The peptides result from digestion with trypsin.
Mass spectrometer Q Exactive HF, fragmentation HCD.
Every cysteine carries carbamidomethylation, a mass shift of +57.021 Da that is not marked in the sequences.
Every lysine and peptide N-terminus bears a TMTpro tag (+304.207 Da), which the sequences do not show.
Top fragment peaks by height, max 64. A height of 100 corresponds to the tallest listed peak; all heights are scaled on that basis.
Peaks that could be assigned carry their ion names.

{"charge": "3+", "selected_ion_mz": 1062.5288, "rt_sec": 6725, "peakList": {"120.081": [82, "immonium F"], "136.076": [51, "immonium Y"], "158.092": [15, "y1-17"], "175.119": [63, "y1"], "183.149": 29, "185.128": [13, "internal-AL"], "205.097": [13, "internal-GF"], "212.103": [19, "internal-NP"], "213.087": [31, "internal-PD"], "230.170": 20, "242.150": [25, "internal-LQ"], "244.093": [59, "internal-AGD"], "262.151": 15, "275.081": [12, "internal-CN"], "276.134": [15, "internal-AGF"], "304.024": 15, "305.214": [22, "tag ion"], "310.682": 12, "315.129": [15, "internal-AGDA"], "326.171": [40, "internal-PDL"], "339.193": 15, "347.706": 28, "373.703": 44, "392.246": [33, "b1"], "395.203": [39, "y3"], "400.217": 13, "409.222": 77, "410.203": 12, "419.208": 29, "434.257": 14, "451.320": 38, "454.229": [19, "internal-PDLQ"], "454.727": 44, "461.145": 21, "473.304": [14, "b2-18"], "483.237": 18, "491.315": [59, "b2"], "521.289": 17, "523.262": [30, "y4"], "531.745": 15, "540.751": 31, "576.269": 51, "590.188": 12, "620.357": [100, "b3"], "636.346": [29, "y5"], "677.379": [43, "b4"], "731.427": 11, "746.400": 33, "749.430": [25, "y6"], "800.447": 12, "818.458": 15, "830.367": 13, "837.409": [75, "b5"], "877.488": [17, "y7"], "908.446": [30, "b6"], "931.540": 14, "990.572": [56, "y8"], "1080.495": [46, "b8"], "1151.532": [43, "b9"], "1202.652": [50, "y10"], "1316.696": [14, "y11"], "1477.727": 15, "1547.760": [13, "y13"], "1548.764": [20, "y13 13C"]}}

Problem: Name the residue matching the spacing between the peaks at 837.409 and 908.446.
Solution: Gap of 71.037 observed, consistent with residue mass 71.037 for alanine (A).

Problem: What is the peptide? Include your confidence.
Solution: SVEGCAGDALAGFVACNPDLQLLQGYR [secure]

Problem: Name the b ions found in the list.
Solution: b1, b2, b3, b4, b5, b6, b8 and b9.

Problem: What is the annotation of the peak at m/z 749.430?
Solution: The signal at m/z 749.430 corresponds to y6, namely the last 6 residues (LLQGYR), charge 1+.

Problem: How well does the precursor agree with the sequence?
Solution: The m/z calculates to 1062.5275, so the error is +1.2 ppm.

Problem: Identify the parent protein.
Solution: Triokinase/FMN cyclase (Tkfc, Q4KLZ6), residues 9 to 35.